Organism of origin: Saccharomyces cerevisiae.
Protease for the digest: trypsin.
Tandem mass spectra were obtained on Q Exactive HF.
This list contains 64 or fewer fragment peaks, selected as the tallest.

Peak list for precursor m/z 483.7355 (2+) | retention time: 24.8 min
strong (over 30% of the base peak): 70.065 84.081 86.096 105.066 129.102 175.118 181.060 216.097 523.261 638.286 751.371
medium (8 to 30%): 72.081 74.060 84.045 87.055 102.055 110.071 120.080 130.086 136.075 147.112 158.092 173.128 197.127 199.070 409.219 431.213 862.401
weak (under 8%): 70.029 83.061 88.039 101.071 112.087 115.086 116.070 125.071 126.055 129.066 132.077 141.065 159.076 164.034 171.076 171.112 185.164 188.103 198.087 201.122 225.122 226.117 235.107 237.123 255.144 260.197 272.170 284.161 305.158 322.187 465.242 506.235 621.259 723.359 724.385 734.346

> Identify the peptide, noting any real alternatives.
* SQLDNSFR (near certain, 99%)

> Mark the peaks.
- 86.10: L/I immonium
- 216.10: b2
- 751.37: y6
- 523.26: y4
- 638.29: y5
- 175.12: y1
- 199.07: b2-NH3
- 84.05: Q-NH3 immonium
- 120.08: F immonium
- 158.09: y1-NH3
- 409.22: y3
- 431.21: y7-H2O++
- 862.40: y7-NH3
- 87.06: N immonium
- 101.07: Q immonium
- 112.09: R-NH3 immonium
- 188.10: a2
- 506.24: y4-NH3
- 322.19: y2
- 305.16: y2-NH3
- 198.09: b2-H2O
- 621.26: y5-NH3
- 88.04: D immonium
- 734.35: y6-NH3
- 235.11: int SF

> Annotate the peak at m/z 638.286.
Assignment for m/z 638.286: y5, i.e. the last 5 residues (DNSFR), charge 1+.